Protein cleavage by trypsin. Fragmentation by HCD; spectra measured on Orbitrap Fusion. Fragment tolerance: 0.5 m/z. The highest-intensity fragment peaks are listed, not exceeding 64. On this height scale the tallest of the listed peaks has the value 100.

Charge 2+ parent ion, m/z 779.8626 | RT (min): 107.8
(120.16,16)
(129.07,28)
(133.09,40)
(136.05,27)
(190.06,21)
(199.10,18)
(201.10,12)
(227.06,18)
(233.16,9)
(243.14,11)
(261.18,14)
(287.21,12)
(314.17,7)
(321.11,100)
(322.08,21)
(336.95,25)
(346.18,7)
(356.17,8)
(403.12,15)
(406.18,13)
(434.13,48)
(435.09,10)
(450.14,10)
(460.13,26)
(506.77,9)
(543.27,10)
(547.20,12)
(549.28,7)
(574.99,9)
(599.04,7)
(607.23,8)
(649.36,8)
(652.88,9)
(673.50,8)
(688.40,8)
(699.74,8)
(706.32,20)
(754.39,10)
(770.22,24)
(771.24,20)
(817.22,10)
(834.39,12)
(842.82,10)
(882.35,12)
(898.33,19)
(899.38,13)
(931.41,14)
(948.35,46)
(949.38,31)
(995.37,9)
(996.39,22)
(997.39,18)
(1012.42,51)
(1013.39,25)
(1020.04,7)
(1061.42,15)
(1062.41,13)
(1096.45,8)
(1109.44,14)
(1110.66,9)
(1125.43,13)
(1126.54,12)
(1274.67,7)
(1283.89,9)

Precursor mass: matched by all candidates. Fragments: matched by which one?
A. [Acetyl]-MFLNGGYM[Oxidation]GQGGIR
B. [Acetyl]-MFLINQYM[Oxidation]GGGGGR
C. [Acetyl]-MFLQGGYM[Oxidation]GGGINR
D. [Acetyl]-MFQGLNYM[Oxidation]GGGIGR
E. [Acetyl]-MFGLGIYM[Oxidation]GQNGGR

[Acetyl]-MFLINQYM[Oxidation]GGGGGR (B). b and y ions matched to peaks: 3 for A, 13 for B, 4 for C, 2 for D and 4 for E.

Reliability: 99%
Fragment ions: b_2 at 321.11, y_10 at 1012.42, b_3 at 434.13, imm(Y) at 136.05, y_6 at 460.13, y_10 M+1 at 1013.39, y_8 at 770.22, y_9 at 898.33, imm(F) at 120.16, y_5 at 403.12, y_11 at 1125.43, y_9 M+1 at 899.38, a_3 at 406.18, b_4 at 547.20, b_3 M+1 at 435.09, y_10-NH3 at 995.37, y_10^2 at 506.77, y_7 at 607.23, y_4 at 346.18